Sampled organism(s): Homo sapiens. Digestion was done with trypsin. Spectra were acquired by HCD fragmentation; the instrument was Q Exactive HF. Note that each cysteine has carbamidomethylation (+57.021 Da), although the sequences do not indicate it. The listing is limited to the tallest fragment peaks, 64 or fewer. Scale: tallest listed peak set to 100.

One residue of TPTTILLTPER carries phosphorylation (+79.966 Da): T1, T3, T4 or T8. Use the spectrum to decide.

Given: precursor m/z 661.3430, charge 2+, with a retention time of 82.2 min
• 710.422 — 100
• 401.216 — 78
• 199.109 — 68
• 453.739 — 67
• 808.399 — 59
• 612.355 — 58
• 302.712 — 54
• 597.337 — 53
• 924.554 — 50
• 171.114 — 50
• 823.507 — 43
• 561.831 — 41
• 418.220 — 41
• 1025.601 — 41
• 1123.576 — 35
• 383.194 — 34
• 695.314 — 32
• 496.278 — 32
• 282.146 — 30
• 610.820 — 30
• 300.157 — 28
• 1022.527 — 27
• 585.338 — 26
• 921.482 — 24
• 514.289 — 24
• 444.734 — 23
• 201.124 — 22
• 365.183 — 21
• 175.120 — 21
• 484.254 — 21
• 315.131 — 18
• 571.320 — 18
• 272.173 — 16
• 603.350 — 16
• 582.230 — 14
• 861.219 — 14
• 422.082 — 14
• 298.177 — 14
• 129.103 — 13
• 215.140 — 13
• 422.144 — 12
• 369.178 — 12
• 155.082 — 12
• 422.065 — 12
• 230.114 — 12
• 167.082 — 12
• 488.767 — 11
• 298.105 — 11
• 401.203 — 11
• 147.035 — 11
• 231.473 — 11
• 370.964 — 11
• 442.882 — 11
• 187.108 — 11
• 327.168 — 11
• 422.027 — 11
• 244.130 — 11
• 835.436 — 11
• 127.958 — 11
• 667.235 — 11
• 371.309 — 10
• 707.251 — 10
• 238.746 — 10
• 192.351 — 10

T8 accounts for b5 at 514.289, y5 at 695.314 and y6 at 808.399, which T4 cannot do. Checked against b3 at 300.157, y5 at 695.314 and y6 at 808.399: T8 fits, no fit for T3. The modification must be on T8, not on T1, to fit b2 at 199.109, y6 at 808.399 and y9 at 1123.576. Localized to T8: TPTTILLT[Phospho]PER.

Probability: 0.99
Assigned peaks:
  175.120 y1
  401.216 y3
  582.230 y4
  695.314 y5
  808.399 y6
  1022.527 y8
  1123.576 y9
  610.820 y10(2+)
  199.109 b2
  300.157 b3
  401.203 b4
  514.289 b5
  484.254 y4-H3PO4
  597.337 y5-H3PO4
  710.422 y6-H3PO4
  924.554 y8-H3PO4
  1025.601 y9-H3PO4
  561.831 y10-H3PO4(2+)
  282.146 b3-H2O
  383.194 b4-H2O
  496.278 b5-H2O
  171.114 a2
  612.355 prec-H3PO4(2+)
  215.140 internal-TI